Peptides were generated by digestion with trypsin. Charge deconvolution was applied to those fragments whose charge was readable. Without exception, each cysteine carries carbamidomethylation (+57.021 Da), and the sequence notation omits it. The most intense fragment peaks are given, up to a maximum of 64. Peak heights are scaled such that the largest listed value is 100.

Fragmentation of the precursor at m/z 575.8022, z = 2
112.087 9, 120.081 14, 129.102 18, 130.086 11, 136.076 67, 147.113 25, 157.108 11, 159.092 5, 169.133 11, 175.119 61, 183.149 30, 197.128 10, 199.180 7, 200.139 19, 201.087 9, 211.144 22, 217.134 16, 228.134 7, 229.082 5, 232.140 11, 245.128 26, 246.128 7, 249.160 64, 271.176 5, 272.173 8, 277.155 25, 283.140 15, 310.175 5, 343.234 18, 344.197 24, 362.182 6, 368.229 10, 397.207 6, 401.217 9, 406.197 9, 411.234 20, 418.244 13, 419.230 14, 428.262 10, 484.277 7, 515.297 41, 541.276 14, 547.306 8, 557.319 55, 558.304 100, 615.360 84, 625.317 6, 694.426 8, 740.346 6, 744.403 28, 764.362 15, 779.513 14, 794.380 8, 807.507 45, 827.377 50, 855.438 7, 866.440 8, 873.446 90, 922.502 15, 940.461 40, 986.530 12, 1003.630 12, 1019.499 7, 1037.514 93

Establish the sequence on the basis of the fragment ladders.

Precursor m/z 575.8022, charge 2+, neutral mass 1149.590 Da.

The y series is read from the C-terminus and starts from water plus a proton (19.018):
y1 147.113: +128.095 = K
y2 310.175: +163.062 = Y
y3 397.207: +87.032 = S
y5 625.317: +228.110 = a gap, perhaps D + L/I, or E + V, or M + P
y6 740.346: +115.029 = D
y7 827.377: +87.031 = S
y8 940.461: +113.084 = L/I
y9 1037.514: +97.053 = P
From the last y ion to the whole peptide (MH+): 113.08 = L/I

Result: LPLSD[228.110]SYK, incomplete where a mass is shown. Read L as L or I.

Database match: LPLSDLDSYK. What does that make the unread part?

Gap 228.110 -> LD (228.111)
Peptide mass: 1149.592 Da (calculated).

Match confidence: confident
Ions assigned:
y1-H2O	129.102
y1-NH3	130.086
Y immonium	136.076
y1	147.113
a2	183.149
b2	211.144
y2	310.175
y3	397.207
y5	625.317
y6	740.346
y7	827.377
y8	940.461
y9-H2O	1019.499
y9	1037.514